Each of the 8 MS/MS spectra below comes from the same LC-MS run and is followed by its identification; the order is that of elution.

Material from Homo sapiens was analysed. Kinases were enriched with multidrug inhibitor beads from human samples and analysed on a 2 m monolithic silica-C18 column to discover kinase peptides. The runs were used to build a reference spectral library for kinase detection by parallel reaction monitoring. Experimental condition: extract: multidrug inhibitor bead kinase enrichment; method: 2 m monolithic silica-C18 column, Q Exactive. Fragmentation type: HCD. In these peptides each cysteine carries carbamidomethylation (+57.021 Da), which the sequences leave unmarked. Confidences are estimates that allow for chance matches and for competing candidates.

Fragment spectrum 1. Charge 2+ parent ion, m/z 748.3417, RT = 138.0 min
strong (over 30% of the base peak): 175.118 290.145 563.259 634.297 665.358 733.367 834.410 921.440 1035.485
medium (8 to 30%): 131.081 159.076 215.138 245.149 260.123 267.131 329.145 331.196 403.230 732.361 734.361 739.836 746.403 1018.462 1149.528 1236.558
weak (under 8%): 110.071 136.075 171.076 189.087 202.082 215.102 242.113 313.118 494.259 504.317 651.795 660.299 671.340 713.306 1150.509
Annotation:
175.118  y1 +R
290.145  y2 +D
403.230  y3 +I
563.259  y4 +C
634.297  y5 +A
733.367  y6 +V
834.410  y7 +T
921.440  y8 +S
1035.485  y9 +N
1149.528  y10 +N
1236.558  y11 +S
159.076  b2 +SA
260.123  b3 +T
1018.462  y9-NH3
660.299  y12-H2O++
242.113  b3-H2O
329.145  b4-H2O
131.081  a2
171.076  internal TS-H2O
189.087  internal TS
202.082  internal SN
Putative peptide: SATSNNSTVACIDR
How sure: 0.99
Error: -3.0 ppm
Explained intensity: 70%
Species: Homo sapiens

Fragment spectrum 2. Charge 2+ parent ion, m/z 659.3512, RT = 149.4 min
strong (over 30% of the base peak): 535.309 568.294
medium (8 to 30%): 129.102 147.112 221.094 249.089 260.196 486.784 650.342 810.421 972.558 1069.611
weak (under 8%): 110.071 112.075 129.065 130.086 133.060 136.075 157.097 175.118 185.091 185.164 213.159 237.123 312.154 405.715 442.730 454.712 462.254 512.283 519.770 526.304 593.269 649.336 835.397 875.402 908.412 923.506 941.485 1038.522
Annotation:
147.112  y1 +K
260.196  y2 +L
512.283  y4 +HD
649.336  y5 +H
972.558  y8 +PLL
486.784  y8++
1069.611  y9 +P
535.309  y9++
249.089  b2 +M[+15.9949]T
129.102  y1-H2O
130.086  y1-NH3
526.304  y9-H2O++
185.091  b2-CH4SO
221.094  a2
650.342  parent-H2O++
110.071  immonium H
Putative peptide: M[+15.9949]TPPLLHHDLK
How sure: 0.99
Error: -2.5 ppm
Explained intensity: 50%
Species: Homo sapiens

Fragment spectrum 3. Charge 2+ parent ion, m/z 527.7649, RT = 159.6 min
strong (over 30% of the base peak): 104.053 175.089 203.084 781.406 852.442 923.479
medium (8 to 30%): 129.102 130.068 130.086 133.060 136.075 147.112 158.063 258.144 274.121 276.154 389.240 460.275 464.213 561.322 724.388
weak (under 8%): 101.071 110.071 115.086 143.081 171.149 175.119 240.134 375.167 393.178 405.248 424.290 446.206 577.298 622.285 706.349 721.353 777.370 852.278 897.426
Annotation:
147.112  y1 +K
276.154  y2 +E
389.240  y3 +I
460.275  y4 +A
561.322  y5 +T
724.388  y6 +Y
781.406  y7 +G
852.442  y8 +A
923.479  y9 +A
203.084  b2 +MA
274.121  b3 +A
129.102  y1-H2O
130.086  y1-NH3
258.144  y2-H2O
175.089  a2
115.086  internal AA-CO
143.081  internal AA
393.178  internal AGYT
104.053  immonium M
136.075  immonium Y
Putative peptide: MAAGYTAIEK
How sure: 0.99
Error: -1.2 ppm
Explained intensity: 82%
Species: Homo sapiens

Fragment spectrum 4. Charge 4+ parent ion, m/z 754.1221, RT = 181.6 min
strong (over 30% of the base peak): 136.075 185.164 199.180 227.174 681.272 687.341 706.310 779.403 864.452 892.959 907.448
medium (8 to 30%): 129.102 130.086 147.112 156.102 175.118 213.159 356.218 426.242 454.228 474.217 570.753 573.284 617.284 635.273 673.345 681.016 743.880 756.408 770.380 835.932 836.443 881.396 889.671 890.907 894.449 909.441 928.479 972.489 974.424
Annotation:
175.118  y1 +R
687.341  y13++
743.880  y14++ +I
779.403  y15++ +A
835.932  y16++ +L
864.452  y17++ +G
892.959  y18++ +G
928.479  y19++ +A
635.273  b6
706.310  b7 +A
974.424  b10 +PNG
570.753  b12-H2O++
Putative peptide: GEPHDVAPNGPSAGGLAIPQSSSSSSRPPTR
How sure: 0.90
Error: -1.9 ppm
Explained intensity: 42%
Species: Homo sapiens

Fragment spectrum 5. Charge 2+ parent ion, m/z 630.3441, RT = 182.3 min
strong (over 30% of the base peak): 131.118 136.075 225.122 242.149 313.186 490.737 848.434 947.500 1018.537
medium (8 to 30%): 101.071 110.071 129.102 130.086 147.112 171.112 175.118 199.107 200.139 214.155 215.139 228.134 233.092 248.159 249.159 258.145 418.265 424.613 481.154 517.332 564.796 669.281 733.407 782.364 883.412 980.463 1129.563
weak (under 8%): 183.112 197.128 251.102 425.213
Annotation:
147.112  y1 +K
248.159  y2 +T
418.265  y4 +GL
517.332  y5 +V
733.407  y7 +SE
848.434  y8 +D
947.500  y9 +V
1018.537  y10 +A
242.149  b2 +IQ
313.186  b3 +A
129.102  y1-H2O
130.086  y1-NH3
1129.563  y11-NH3
564.796  y11-H2O++
225.122  b2-NH3
214.155  a2
171.112  internal AV
197.128  internal LT-H2O
215.139  internal LT
101.071  immonium Q
Putative peptide: IQAVDSEVGLTK
How sure: 0.99
Error: -2.6 ppm
Explained intensity: 63%
Species: Homo sapiens

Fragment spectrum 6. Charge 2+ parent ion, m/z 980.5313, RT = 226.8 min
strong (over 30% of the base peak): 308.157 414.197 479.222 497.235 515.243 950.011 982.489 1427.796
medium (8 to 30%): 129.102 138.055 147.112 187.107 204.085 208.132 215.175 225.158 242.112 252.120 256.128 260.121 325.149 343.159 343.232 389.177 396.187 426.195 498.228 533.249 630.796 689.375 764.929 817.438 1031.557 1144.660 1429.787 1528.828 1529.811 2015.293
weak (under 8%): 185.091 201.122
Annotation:
147.112  y1 +K
343.232  y3 +PV
689.375  y7
817.438  y8 +Q
1031.557  y10 +TI
1144.660  y11 +L
1427.796  y14 +PSV
1528.828  y15 +T
764.929  y15++
260.121  b3 +SAT
533.249  b6 +TAT
129.102  y1-H2O
242.112  b3-H2O
343.159  b4-H2O
414.197  b5-H2O
515.243  b6-H2O
185.091  internal PS
187.107  internal SV
Putative peptide: SATTATPSVLTIQSSATPVK
How sure: 0.90
Error: -2.2 ppm
Explained intensity: 44%
Species: Homo sapiens

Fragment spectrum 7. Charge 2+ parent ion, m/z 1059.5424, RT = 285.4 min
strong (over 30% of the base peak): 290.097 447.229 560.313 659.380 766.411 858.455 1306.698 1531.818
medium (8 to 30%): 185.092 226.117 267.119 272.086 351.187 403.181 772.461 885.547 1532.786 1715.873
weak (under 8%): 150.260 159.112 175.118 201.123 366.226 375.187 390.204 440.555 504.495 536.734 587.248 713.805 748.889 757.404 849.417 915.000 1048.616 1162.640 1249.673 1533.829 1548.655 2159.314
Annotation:
175.118  y1 +R
390.204  y3 +SQ
447.229  y4 +G
560.313  y5 +L
659.380  y6 +V
772.461  y7 +I
885.547  y8 +L
1048.616  y9 +Y
1162.640  y10 +N
1249.673  y11 +S
1306.698  y12 +G
1531.818  y14 +PQ
766.411  y14++
858.455  y16++ +PS
915.000  y17++ +L
290.097  b3 +SSD
403.181  b4 +L
757.404  y14-H2O++
272.086  b3-H2O
375.187  a4
185.092  internal PS
226.117  internal PQ
Putative peptide: SSDLPSPQGSNYLIVLGSQR
How sure: 0.99
Error: -2.4 ppm
Explained intensity: 82%
Species: Homo sapiens

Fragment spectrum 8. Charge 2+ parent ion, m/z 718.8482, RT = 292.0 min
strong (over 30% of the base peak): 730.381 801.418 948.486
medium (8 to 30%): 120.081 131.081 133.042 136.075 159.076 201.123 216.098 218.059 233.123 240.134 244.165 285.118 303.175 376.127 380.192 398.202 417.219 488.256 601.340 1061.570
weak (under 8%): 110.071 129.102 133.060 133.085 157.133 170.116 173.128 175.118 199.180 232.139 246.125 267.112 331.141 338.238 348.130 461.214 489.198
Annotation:
175.118  y1 +R
232.139  y2 +G
303.175  y3 +A
417.219  y4 +N
488.256  y5 +A
601.340  y6 +L
730.381  y7 +E
801.418  y8 +A
948.486  y9 +F
1061.570  y10 +I
159.076  b2 +SA
216.098  b3 +G
376.127  b4 +C
131.081  a2
348.130  a4
218.059  internal GC
331.141  internal GCI
120.081  immonium F
133.042  immonium C(cam)
Putative peptide: SAGCIFAELANAGR
How sure: 0.99
Error: -4.1 ppm
Explained intensity: 68%
Species: Homo sapiens